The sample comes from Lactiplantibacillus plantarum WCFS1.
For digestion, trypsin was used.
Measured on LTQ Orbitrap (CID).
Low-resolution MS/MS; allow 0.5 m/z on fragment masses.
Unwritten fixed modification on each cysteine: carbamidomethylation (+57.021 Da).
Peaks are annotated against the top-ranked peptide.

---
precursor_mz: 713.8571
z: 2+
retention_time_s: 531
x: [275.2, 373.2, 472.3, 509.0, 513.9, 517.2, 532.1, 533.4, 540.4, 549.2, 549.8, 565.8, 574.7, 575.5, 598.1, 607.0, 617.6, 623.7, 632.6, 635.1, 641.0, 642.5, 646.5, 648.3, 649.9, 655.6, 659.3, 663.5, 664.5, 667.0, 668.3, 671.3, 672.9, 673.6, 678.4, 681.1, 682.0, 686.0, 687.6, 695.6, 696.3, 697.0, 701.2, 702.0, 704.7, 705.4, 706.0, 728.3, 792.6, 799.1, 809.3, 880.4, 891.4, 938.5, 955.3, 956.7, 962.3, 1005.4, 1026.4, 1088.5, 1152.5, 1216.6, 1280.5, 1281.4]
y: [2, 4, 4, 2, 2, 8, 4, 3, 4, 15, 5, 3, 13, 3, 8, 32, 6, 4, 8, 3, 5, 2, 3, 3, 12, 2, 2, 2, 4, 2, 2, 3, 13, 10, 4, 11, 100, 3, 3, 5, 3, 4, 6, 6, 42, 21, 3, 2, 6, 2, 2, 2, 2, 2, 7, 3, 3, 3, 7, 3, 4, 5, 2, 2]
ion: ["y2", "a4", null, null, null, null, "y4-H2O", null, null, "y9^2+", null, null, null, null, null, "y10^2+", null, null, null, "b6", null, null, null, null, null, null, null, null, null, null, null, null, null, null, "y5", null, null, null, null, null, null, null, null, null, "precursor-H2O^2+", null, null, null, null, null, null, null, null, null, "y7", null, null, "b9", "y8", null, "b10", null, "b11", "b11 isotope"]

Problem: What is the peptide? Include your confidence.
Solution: VDDAAYNKQM[Oxidation]KK
Est. probability: 0.99

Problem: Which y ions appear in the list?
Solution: y2, y5, y7, y8, y9 and y10.